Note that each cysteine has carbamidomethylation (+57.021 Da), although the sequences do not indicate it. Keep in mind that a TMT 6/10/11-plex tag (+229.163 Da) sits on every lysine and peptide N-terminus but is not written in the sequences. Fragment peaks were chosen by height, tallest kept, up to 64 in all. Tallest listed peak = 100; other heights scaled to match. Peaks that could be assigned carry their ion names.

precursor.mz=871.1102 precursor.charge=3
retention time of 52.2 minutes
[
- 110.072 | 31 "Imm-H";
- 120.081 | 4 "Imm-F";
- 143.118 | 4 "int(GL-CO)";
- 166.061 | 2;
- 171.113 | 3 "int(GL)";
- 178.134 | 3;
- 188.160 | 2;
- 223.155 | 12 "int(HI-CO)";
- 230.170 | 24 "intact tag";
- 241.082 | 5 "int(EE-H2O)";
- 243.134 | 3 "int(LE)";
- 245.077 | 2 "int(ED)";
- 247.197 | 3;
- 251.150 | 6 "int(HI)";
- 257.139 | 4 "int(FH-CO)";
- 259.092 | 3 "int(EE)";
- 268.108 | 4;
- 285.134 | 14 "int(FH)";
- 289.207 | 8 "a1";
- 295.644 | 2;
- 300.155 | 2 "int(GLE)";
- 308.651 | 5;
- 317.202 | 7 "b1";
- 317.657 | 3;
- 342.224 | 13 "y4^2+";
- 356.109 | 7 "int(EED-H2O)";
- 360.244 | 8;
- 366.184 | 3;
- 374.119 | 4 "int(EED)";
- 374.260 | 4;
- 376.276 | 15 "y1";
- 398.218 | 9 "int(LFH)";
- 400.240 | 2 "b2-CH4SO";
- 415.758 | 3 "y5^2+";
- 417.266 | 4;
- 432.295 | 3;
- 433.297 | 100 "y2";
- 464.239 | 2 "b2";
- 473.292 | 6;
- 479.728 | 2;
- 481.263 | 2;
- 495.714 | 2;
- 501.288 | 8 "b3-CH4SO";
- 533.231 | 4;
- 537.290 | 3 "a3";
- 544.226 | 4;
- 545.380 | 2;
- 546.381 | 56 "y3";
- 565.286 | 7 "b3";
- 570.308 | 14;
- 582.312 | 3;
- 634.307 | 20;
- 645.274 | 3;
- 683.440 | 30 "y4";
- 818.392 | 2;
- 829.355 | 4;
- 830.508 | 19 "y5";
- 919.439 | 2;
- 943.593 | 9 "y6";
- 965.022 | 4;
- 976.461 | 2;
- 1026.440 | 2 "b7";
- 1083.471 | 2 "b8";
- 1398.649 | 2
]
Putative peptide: SM(+15.99)TCP(+15.99)STGLEEDVLFHIGK
Match probability: 70%
Neutral mass: 2610.309 Da

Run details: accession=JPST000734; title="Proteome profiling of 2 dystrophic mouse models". Source organism: Mus musculus. Conditions of this sample: strain: C57BL/6 background; material: tibialis anterior muscle; health: mixed: healthy and Duchenne muscular dystrophy models; multiplexed genotypes: wild type, mdx, mdx52 (3 mice each); fraction: IEF fraction 67. Digestion enzyme: trypsin. MS/MS on Q Exactive, fragmentation by HCD.